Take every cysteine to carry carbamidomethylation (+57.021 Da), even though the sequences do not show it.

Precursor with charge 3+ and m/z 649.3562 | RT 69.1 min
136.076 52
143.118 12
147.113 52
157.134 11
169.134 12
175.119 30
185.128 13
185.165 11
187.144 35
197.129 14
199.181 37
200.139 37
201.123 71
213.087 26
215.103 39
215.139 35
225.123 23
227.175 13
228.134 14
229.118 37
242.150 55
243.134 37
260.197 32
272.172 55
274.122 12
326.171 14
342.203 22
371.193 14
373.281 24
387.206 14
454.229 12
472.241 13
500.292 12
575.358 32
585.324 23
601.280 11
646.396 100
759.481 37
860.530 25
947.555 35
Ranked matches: {"LQETLEVDASTIAAMLLK": "almost certain"}
Bonds covered: 12 of 17 | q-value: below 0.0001 | Precursor neutral mass: 1945.047 Da | Order taken from the database: L1-Q2, E6-A9, A14-M15
Fragment annotation:
147.11: y(1)
157.13: internal IA-28
185.13: internal IA
187.14: y(3)^2
197.13: internal TL-18
199.18: internal LL-28
201.12: internal EV-28
215.10: internal VD
215.14: internal TL
225.12: b(2)-17
227.18: internal LL
229.12: internal EV
242.15: b(2)
243.13: internal LE
260.20: y(2)
274.12: internal AAM
342.20: internal LEV
371.19: b(3)
373.28: y(3)
387.21: internal IAAM
454.23: b(4)-18
472.24: b(4)
575.36: y(5)
585.32: b(5)
646.40: y(6)
759.48: y(7)
860.53: y(8)
947.56: y(9)

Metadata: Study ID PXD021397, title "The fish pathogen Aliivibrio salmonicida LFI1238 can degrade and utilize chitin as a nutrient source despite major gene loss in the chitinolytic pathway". Biological source: Aliivibrio salmonicida LFI1238. Cultures in minimal medium with 1% beta-chitin harvested at mid-exponential phase; supernatant, pellet and chitin-bound fractions; BugBuster lysis, TCA precipitation, short SDS-gel cleanup, in-gel trypsin digestion, C18 ZipTip; label-free LC-MS/MS on Q Exactive. Experimental condition: strain: LFI1238; medium: minimal medium with 1% beta-chitin as sole carbon source; time: mid-exponential phase. enzyme=trypsin. Measured on Q Exactive (HCD).